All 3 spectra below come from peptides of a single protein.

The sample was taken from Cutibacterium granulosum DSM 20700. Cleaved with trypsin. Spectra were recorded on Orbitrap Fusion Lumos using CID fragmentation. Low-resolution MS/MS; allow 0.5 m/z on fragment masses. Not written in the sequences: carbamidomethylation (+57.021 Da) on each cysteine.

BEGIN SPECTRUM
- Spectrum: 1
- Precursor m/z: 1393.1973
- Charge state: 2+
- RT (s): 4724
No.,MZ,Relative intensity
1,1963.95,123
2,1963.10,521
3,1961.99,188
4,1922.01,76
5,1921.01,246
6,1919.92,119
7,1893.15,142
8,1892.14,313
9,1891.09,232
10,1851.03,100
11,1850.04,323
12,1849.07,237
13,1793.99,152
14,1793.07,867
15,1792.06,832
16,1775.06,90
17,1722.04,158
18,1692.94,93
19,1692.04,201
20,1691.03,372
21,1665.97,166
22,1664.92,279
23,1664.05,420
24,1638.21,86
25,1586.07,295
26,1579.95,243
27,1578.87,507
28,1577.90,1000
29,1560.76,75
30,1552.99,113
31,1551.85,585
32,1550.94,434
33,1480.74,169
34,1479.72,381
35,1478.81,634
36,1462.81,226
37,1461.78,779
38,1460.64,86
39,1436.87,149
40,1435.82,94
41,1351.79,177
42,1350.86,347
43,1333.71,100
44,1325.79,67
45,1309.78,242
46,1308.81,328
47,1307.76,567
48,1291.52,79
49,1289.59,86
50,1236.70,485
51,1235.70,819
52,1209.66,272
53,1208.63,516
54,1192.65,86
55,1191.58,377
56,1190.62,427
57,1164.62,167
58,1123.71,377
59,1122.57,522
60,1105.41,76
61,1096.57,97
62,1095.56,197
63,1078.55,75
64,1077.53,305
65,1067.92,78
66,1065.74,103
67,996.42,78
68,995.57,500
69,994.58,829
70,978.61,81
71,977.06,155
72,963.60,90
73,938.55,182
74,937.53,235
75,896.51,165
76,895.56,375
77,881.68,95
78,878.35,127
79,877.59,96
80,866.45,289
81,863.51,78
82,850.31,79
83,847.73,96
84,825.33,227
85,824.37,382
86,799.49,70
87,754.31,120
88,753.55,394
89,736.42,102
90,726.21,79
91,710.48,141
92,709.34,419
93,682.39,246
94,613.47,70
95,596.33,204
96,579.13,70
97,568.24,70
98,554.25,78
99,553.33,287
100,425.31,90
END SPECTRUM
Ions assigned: y3 425.31; y5 553.33; y6 682.39; y7 753.55; y8 866.45; y9 937.53; y10 1065.74; y11 1122.57; y12 1235.70; y13 1350.86; y14 1478.81; y15 1577.90; y16 1691.03; y17 1792.06; y18 1891.09; y19 1961.99; b5 596.33; b6 709.34; b7 824.37; b8 895.56; b9 994.58; b10 1095.56; b11 1208.63; b12 1307.76; b13 1435.82; b14 1550.94; b15 1664.05; b17 1849.07; b18 1919.92; y7-NH3 736.42; y13-NH3 1333.71; y15-NH3 1560.76; y17-NH3 1775.06; b5-NH3 579.13; b8-H2O 877.59; b8-NH3 878.35; b10-H2O 1077.53; b11-H2O 1190.62; b12-H2O 1289.59; a5 568.24; y5 isotope 554.25; b6 isotope 710.48; b7 isotope 825.33; b8 isotope 896.51; b9 isotope 995.57; b10 isotope 1096.57; y11 isotope 1123.71; b11-H2O isotope 1191.58; b11 isotope 1209.66; y12 isotope 1236.70; b12 isotope 1308.81; y13 isotope 1351.79; y14 isotope 1479.72; y15 isotope 1578.87; b15 isotope 1664.92; y16 isotope 1692.04; y17 isotope 1793.07; b17 isotope 1850.04
Rank 1: MNVNHLDAVTLVQDLGQALAEAGYDK
Certainty: 0.99

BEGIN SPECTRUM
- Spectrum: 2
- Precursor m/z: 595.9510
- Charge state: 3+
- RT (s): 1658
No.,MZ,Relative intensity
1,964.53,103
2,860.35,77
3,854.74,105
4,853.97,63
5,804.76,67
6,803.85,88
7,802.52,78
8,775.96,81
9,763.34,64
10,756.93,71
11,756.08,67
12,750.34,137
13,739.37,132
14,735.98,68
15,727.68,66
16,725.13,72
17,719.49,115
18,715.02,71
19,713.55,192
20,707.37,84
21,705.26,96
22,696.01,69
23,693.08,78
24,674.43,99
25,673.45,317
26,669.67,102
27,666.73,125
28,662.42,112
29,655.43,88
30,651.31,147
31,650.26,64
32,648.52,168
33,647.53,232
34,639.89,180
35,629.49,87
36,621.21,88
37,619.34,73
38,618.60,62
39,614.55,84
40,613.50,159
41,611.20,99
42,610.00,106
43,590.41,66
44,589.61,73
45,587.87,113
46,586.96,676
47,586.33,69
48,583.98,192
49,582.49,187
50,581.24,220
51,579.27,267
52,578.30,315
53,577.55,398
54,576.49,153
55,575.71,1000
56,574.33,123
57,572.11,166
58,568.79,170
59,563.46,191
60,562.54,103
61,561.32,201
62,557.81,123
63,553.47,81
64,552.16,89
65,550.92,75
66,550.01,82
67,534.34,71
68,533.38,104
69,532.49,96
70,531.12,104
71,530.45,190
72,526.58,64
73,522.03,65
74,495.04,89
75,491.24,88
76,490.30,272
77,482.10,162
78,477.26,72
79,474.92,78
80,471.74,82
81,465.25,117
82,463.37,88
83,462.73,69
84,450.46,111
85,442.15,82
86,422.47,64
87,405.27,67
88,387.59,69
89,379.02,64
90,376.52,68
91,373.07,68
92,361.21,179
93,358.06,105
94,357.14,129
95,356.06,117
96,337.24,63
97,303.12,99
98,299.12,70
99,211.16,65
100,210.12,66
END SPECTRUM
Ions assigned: y3 361.21; y4 490.30; y5 561.32; y6 662.42; b3 299.12; b8²⁺ 462.73; b11²⁺ 613.50; b13²⁺ 713.55; b14²⁺ 756.93; y4 isotope 491.24
Rank 1: KAVAEM[Oxidation]YDEATAESVR
Certainty: 0.95

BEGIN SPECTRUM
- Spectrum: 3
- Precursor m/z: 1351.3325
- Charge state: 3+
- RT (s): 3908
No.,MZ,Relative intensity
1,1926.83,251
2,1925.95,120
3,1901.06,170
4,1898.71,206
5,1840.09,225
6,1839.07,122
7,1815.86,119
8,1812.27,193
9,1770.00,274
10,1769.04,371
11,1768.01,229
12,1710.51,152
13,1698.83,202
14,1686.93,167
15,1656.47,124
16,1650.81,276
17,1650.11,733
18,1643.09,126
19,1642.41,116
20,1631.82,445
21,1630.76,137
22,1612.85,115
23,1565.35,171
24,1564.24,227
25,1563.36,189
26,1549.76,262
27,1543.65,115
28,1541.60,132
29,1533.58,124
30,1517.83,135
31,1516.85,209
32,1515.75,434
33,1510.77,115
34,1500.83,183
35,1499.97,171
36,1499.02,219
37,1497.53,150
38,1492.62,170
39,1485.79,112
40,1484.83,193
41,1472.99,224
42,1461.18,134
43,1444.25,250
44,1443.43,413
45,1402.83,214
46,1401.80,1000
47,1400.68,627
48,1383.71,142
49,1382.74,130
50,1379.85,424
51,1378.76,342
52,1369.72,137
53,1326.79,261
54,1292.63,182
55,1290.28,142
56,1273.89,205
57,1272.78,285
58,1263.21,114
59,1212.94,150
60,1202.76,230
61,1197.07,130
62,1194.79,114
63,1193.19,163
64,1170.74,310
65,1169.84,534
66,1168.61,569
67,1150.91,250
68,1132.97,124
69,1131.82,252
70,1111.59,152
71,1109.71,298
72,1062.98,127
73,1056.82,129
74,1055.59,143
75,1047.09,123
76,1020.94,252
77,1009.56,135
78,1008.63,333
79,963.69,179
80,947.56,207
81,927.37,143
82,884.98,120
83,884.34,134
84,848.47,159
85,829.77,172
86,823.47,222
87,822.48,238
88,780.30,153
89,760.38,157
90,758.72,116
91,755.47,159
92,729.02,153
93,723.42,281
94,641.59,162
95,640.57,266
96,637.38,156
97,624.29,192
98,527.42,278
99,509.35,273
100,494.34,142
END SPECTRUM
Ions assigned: y7 723.42; y8 822.48; y10 1008.63; y11 1109.71; y12 1272.78; y14 1400.68; y15 1515.75; y16 1630.76; y17 1768.01; y18 1839.07; y19 1925.95; y19²⁺ 963.69; y30²⁺ 1563.36; b5 527.42; b6 640.57; b7 755.47; b10 1055.59; b11 1168.61; b13 1378.76; b15 1643.09; y14-NH3 1383.71; b5-H2O 509.35; b25²⁺ or y13-NH3 1326.79; y10 isotope 1009.56; y12 isotope 1273.89; y15 isotope 1516.85
Rank 1: SVQVLIDGDKLPITYGAQDISAHDDGAYTGEVSGTMLSK
Certainty: 0.99

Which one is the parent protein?
Triosephosphate isomerase (tpiA, U1GGV1).

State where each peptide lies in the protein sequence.
MNVNHLDAVTLVQDLGQALAEAGYDK (13-38), SVQVLIDGDKLPITYGAQDISAHDDGAYTGEVSGTMLSK (54-92), KAVAEMYDEATAESVR (199-214).

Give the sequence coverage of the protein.
The peptides cover 81 of the 259 residues, i.e. 31%.